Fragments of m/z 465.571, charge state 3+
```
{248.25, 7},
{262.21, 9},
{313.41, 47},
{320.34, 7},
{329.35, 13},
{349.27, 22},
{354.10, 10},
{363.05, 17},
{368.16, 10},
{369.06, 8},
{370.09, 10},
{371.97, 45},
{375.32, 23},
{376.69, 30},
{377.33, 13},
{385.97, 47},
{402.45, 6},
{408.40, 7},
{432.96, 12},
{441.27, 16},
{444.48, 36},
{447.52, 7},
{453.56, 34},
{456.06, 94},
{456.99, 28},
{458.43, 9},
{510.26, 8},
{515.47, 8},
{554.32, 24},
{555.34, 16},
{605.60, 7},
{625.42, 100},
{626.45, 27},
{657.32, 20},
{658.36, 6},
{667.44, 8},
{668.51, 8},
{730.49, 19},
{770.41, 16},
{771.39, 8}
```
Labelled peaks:
m/z 625.42: y5
m/z 313.41: y5²⁺
m/z 385.97: b7²⁺
m/z 376.69: b7-H2O²⁺
m/z 626.45: y5 13C
m/z 349.27: y3
m/z 657.32: b6
m/z 770.41: b7
m/z 329.35: b6²⁺
m/z 370.09: y6²⁺
m/z 458.43: b8-H2O²⁺
m/z 771.39: b7 13C
m/z 248.25: y2
m/z 320.34: b6-H2O²⁺
m/z 658.36: b6 13C
Best match: GLHM[Oxidation]DSLYITTK (fairly confident, 90%)
Modifications: oxidation on M4
Formula: C61H99N15O20S
Calculated mass: 1393.6912 Da
Cleavages seen: 4 of 11
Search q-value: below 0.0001
Observed mass: 1393.691 Da
Order not shown by the fragments: G1-S6, Y8-I9, T11-K12

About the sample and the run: The study covers Bathymodiolus thermophilus and Bathymodiolus azoricus. Recorded for this sample: material: gill tissue. Protease: trypsin. Fragments were measured at unit resolution, so match them within 0.5 m/z.